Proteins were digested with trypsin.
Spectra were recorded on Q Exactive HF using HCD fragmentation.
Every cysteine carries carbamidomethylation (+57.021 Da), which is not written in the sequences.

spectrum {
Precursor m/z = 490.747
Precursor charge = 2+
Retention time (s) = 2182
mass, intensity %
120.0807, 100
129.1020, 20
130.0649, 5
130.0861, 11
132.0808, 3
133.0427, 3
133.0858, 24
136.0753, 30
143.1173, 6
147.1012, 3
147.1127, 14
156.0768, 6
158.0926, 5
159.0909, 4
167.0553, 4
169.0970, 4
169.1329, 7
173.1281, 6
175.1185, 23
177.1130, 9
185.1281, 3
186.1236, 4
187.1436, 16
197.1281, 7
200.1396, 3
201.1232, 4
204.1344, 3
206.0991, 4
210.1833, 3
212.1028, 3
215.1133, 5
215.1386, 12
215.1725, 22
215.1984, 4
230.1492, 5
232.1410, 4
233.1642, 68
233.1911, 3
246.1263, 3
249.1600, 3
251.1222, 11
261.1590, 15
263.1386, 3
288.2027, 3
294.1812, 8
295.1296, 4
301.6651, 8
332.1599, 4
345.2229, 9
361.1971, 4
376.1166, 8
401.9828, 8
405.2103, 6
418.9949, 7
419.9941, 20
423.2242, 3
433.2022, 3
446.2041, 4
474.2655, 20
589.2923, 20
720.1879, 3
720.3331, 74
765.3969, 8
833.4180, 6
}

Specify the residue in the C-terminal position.
That is arginine (R).

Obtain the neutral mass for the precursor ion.
979.479 Da [(m/z − 1.00728) × 2].

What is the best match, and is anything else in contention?
FIMDEIGR [0.99]

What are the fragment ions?
ion	m/z
immonium F	120.0807
y6	720.3331
a2	233.1642
y1	175.1185
y5	589.2923
y4	474.2655
b2	261.1590
y3	345.2229
int MDE	376.1166
y7	833.4180
y2-NH3	215.1133
y1-NH3	158.0926
y2	232.1410

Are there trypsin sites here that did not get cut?
Zero missed sites.

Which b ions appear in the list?
b2.

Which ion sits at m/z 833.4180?
The peak at m/z 833.4180 is assigned to y7, which represents the last 7 residues (IMDEIGR), charge 1+.